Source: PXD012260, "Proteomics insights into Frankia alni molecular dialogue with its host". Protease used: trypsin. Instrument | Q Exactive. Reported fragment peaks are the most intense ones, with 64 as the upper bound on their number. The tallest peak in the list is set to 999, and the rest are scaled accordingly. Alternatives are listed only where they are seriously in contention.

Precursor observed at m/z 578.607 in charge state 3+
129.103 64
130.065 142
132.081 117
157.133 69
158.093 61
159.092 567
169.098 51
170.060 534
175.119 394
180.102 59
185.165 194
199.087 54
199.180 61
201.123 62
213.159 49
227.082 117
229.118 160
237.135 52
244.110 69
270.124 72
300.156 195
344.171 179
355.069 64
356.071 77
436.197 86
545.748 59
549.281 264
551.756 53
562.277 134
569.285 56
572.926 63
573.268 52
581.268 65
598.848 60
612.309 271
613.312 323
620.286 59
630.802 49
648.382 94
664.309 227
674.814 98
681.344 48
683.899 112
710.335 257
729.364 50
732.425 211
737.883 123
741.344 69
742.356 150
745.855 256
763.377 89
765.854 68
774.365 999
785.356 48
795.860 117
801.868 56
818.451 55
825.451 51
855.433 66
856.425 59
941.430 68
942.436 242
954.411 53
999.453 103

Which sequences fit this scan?
1. WGAAGRDEQVDLTC(+57.02)R: confident

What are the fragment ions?
158.093 [y1-NH3]; 159.092 [immonium W]; 175.119 [y1]; 201.123 [DL-CO internal]; 229.118 [DL internal]; 244.110 [b2]; 300.156 [b6 2+]; 436.197 [y3]; 549.281 [y4]; 572.926 [precursor-NH3 3+]; 664.309 [y5]; 674.814 [y11 2+]; 710.335 [y12 2+]; 745.855 [y13 2+]; 763.377 [y6]; 765.854 [y14-NH3 2+]; 774.365 [y14 2+]; 954.411 [b9-NH3]

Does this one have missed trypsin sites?
missed=1; after R6.

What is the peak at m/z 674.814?
m/z: 674.814 | Ion: y11 2+ | Description: the last 11 residues (GRDEQVDLTCR), charge 2+

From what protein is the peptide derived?
Secreted protein (FRAAL1584, Q0RQD6), residues 169 to 183.